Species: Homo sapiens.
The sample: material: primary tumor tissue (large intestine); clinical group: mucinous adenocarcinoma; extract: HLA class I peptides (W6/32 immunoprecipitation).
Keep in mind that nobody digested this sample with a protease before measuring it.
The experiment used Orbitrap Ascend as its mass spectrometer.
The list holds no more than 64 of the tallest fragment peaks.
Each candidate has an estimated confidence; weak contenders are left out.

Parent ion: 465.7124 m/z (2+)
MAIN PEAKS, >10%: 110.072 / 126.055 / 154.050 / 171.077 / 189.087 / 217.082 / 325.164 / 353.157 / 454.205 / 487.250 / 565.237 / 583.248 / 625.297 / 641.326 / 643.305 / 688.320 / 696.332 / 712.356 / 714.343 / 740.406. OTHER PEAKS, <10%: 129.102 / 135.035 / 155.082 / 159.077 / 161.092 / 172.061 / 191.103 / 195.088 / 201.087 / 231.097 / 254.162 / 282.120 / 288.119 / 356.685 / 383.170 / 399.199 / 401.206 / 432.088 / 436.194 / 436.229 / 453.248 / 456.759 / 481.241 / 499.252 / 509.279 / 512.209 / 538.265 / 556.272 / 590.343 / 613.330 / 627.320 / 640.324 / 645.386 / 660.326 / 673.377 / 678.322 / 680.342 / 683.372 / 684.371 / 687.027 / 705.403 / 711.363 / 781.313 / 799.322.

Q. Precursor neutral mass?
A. It comes to 929.410 Da, via (m/z − 1.00728) × 2.

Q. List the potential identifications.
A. SEASGHTEI (99%)

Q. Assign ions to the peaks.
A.
110.07,immonium H
159.08,internal AS
189.09,a2
195.09,internal GH
201.09,internal EA
217.08,b2
231.10,internal TE
282.12,internal SGH
288.12,b3
353.16,internal ASGH
383.17,internal SGHT
481.24,y4-H2O
499.25,y4
538.27,y5-H2O
556.27,y5
625.30,y6-H2O
643.31,y6
696.33,y7-H2O
714.34,y7
781.31,b8-H2O
799.32,b8

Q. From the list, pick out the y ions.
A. y4, y5, y6 and y7.

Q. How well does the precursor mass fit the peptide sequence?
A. The theoretical value, m/z 465.7118, yields a relative error of +1.3 ppm.